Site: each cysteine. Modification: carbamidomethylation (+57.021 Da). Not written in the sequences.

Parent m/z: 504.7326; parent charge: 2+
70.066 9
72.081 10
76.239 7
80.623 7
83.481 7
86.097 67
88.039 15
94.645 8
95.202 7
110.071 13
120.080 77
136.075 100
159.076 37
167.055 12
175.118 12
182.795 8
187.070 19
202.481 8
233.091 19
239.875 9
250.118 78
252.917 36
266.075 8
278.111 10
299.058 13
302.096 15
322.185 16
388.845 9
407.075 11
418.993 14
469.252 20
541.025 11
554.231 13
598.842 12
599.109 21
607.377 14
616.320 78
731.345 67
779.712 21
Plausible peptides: {"NYDFFFR": 0.99}
Calculated monoisotopic mass: 1007.4501 Da
Matched intensity: 52%
Bonds covered: 5 of 6
From protein: Chromosome undetermined scaffold_95, whole genome shotgun sequence (KdC3, Q3SE04)
Residues: 188-194
Observed mass: 1007.451 Da
Order not fixed by the main ion series: N1-Y2
Matched peaks:
* 175.118 = y1
* 322.185 = y2
* 469.252 = y3
* 616.320 = y4
* 731.345 = y5
* 278.111 = b2
* 250.118 = a2
* 88.039 = imm(D)
* 120.080 = imm(F)
* 136.075 = imm(Y)

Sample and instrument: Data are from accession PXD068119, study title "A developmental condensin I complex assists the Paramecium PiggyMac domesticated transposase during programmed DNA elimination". Sample from Paramecium tetraurelia. Proteolysis was carried out with trypsin. The data come from timsTOF Pro 2.